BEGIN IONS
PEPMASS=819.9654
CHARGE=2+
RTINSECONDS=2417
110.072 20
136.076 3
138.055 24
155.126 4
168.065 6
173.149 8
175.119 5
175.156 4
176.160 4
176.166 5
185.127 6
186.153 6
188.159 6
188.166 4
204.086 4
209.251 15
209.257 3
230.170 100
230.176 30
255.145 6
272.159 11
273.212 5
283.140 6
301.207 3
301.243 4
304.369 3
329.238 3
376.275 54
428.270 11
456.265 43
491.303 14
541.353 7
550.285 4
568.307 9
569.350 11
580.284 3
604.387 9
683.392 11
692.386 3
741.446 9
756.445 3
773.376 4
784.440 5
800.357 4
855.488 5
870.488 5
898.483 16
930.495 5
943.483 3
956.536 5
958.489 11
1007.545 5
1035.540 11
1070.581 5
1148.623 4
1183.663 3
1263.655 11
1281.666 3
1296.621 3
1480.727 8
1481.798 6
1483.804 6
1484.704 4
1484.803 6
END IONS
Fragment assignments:
  376.28 y1 +K[TMT6plex]
  491.30 y2 +D
  604.39 y3 +L
  741.45 y4 +H
  855.49 y5 +N
  956.54 y6 +T
  1070.58 y7 +N
  1183.66 y8 +I
  456.27 b2 +[TMT6plex]-PE
  569.35 b3 +I
  683.39 b4 +N
  784.44 b5 +T
  898.48 b6 +N
  1035.54 b7 +H
  1148.62 b8 +L
  1263.66 b9 +D
  428.27 a2
  541.35 a3
  756.45 a5
  870.49 a6
  1007.55 a7
  110.07 immonium H
  230.17 intact tag
Best hit: [TMT6plex]-PEINTNHLDK[TMT6plex]
Certainty: almost certain
PTMs: a TMT 6/10/11-plex tag on the N-terminus and a TMT 6/10/11-plex tag on K10
Elemental formula: C66[13C]8H121N17[15N]2O22
Theoretical neutral mass: 1637.9143 Da
Explained intensity: 59%
Bond coverage: 8 of 9
Taxon: Homo sapiens
Residues the ladder does not order: P1-E2

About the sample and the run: The sample derives from Homo sapiens. The sample: run type: fraction series; material: cells; fraction: 3. Proteolysis: trypsin. Setup: Q Exactive HF, HCD.